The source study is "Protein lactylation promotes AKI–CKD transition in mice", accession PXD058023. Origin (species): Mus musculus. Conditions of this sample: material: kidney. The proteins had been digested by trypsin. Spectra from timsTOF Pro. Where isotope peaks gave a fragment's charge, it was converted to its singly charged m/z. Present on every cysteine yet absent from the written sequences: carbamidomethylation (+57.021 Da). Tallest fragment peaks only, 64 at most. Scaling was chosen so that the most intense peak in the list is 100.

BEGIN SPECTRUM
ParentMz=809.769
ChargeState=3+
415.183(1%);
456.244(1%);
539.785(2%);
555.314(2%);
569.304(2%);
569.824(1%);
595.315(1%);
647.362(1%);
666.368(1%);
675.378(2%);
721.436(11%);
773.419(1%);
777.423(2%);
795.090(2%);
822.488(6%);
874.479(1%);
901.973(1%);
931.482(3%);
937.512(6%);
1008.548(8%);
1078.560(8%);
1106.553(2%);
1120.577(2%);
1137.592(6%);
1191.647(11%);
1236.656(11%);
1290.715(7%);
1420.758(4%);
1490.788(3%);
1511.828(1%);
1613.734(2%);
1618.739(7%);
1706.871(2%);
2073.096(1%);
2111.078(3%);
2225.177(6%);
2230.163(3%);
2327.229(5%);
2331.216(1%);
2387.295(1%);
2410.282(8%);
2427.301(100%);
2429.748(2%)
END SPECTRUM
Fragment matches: none made
Best match: not identified
Observed mass: 2426.285 Da